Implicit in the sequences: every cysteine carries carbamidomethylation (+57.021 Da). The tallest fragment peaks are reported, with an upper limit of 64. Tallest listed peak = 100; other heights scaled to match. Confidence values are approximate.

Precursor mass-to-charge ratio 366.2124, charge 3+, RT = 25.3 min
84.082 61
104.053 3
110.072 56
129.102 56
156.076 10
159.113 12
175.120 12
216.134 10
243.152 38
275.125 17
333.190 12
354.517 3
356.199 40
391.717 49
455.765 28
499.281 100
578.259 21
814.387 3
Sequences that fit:
#1 VSKAPEPGRR (very high)
PTMs: none | Elemental formula: C46H81N17O14 | Calculated mass: 1095.6149 Da | Explained intensity: 68% | Cleavages seen: 6 of 9 | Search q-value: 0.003 | Protein match: Outer membrane ferric siderophore receptor (PP_0267, Q88R67) | Location: 160-169 | Organism: Pseudomonas putida
What each peak is: y1 175.120; y4^2+ 243.152; y6^2+ 356.199; y7^2+ 391.717; y8^2+ 455.765; y9^2+ 499.281; y9^3+ 333.190; a2 159.113; int. SK 216.134; imm. K-NH3 84.082

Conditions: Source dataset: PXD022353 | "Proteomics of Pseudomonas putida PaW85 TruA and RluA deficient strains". Material from Pseudomonas putida KT2440 was analysed. Sample conditions: strain: PaW85 (KT2440 isogenic); material: whole cells; genotype: rluA deletion; medium: M9 glucose + casamino acids; time: mid-log phase. Protease: trypsin. The mass spectrometer was LTQ Orbitrap XL.